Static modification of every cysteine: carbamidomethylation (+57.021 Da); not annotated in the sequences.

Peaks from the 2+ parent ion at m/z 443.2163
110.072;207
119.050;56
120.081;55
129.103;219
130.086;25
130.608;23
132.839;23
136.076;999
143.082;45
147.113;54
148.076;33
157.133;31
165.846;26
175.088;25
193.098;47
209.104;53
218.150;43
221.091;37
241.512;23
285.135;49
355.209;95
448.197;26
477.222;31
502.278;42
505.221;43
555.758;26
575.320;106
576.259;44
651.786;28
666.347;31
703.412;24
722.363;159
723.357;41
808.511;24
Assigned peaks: 110.072 -> imm. H, 120.081 -> imm. F, 129.103 -> y1-18, 130.086 -> y1-17, 136.076 -> imm. Y, 147.113 -> y1, 193.098 -> a2, 209.104 -> internal HA, 218.150 -> y2, 221.091 -> b2, 285.135 -> internal FH, 355.209 -> y3, 448.197 -> internal YFH, 502.278 -> y4, 505.221 -> internal GYFH, 722.363 -> y6
Top hit: YGYFHAK (99%)
PTMs: none
Molecular formula: C44H56N10O10
Calculated monoisotopic mass: 884.4181 Da
Explained intensity: 77%
Backbone bonds with an ion: 6 of 6
Order not shown by the fragments: none

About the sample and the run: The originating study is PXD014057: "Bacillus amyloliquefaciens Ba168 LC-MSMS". Biological source: Bacillus amyloliquefaciens. Recorded for this sample: strain: Ba168 (CGMCC 6462); material: culture supernatant proteins; medium: inorganic nitrogen medium (glucose, ammonium sulfate); time: 72 h; extract: ammonium sulfate precipitate, tryptic digest. Digestion protease: trypsin. What were the spectra measured on? Q Exactive.